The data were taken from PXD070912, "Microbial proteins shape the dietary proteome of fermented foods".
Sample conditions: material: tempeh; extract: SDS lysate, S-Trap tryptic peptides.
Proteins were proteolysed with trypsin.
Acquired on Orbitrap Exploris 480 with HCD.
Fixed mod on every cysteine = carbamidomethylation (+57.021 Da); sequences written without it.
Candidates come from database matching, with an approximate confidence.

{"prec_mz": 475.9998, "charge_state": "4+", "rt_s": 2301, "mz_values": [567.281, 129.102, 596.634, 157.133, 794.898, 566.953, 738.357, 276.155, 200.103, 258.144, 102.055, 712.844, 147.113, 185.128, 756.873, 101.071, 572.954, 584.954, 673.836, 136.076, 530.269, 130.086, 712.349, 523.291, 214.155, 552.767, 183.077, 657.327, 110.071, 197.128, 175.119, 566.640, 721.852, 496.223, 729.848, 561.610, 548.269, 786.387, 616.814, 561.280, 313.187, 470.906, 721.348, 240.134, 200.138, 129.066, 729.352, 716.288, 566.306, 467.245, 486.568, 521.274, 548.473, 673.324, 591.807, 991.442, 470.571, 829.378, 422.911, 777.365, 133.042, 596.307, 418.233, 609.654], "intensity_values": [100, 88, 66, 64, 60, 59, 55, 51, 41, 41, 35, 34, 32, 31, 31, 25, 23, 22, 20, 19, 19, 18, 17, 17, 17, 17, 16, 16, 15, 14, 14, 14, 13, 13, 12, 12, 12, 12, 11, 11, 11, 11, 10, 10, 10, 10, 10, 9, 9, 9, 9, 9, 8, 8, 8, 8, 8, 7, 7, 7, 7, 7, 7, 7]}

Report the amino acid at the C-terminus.
Lysine, i.e. K.

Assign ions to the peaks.
m/z 101.071: imm(Q)
m/z 102.055: imm(E)
m/z 129.102: y1-H2O
m/z 130.086: y1-NH3
m/z 147.113: y1
m/z 157.133: a2
m/z 185.128: b2
m/z 200.103: internal AQ
m/z 258.144: y2-H2O
m/z 276.155: y2
m/z 313.187: b3
m/z 496.223: y8^2
m/z 530.269: y13^3
m/z 552.767: y9^2
m/z 572.954: y14^3
m/z 596.634: y15^3
m/z 616.814: y10^2
m/z 673.836: y11^2
m/z 729.352: y12-H2O^2
m/z 729.848: y12-NH3^2
m/z 738.357: y12^2
m/z 786.387: y13-NH3^2
m/z 794.898: y13^2
m/z 991.442: y8

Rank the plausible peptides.
#1 LAQIENKLSERNNDEK [0.99]